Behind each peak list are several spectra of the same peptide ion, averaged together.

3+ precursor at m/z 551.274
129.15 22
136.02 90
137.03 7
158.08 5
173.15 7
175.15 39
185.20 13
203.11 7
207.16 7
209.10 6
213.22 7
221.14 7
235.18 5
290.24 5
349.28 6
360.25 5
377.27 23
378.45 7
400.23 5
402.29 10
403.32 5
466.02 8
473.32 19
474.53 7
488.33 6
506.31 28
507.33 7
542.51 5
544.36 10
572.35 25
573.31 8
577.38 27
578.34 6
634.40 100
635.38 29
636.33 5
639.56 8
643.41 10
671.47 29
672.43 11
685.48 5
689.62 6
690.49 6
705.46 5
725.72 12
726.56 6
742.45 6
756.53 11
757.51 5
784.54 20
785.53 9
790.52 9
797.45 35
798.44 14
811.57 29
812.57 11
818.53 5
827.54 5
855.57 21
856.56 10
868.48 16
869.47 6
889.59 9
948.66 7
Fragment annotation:
175.15 y1
290.24 y2
377.27 y3
506.31 y4
577.38 y5
634.40 y6
797.45 y7
868.48 y8
402.29 b3
473.32 b4
572.35 b5
671.47 b6
784.54 b7
855.57 b8
360.25 y3-17
488.33 y4-18
544.36 a5
643.41 a6
136.02 imm Y
378.45 y3 isotope
507.33 y4 isotope
573.31 b5 isotope
578.34 y5 isotope
635.38 y6 isotope
672.43 b6 isotope
785.53 b7 isotope
798.44 y7 isotope
856.56 b8 isotope
869.47 y8 isotope
ID: TYHAVVLAYGAESDR
Posterior probability: 99%
Chemical formula: C73H110N20O24
Monoisotopic mass: 1650.8002 Da
Explained intensity: 69%
Bond coverage: 12 of 14
Order not shown by the fragments: T1-H3

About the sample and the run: Origin (species): Zea mays. These are HCD spectra. Fragments were measured at unit resolution, so match them within 0.5 m/z.